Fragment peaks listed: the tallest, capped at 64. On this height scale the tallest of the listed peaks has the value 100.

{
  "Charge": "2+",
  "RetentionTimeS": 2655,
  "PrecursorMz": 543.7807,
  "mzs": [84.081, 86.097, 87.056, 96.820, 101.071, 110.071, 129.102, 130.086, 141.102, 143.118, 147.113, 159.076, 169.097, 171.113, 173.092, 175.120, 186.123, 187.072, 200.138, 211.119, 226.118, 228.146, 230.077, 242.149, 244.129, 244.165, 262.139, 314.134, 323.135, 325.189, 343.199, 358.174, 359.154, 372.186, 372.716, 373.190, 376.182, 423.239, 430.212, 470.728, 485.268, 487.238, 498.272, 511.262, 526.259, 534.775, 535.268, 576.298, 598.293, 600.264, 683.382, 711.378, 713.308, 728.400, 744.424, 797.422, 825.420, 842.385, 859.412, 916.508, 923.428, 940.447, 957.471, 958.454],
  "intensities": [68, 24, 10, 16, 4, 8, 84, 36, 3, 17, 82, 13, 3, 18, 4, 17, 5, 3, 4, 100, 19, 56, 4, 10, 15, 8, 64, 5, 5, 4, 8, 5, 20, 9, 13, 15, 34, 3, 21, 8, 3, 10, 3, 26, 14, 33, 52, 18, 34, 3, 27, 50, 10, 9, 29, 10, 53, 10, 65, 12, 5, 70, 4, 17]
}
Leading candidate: ARPGESLNDK
Match confidence: 0.99
Molecular formula: C44H75N15O17
Mass error: +0.3 ppm
Matched intensity: 78%
Fragment matches:
- 84.081: immonium K-NH3
- 86.097: immonium L/I
- 87.056: immonium N
- 129.102: y1-H2O
- 130.086: y1-NH3
- 147.113: y1
- 159.076: GE-CO internal
- 187.072: GE internal
- 211.119: b2-NH3
- 228.146: b2
- 230.077: ND internal
- 244.129: y2-H2O
- 262.139: y2
- 358.174: y3-H2O
- 359.154: y3-NH3
- 376.182: y3
- 430.212: y8++
- 470.728: b9++
- 511.262: b5
- 534.775: p-H2O++
- 535.268: p-NH3++
- 576.298: y5
- 598.293: b6
- 683.382: a7
- 711.378: b7
- 797.422: a8
- 825.420: b8
- 842.385: y8-NH3
- 859.412: y8
- 923.428: b9-NH3
- 940.447: b9

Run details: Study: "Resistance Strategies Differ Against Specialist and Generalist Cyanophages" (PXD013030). Experimental condition: organism: Synechococcus; treatment: cyanophage infection. Proteolysis: trypsin. Mass spectrometer: Q Exactive. Fragmentation method: HCD.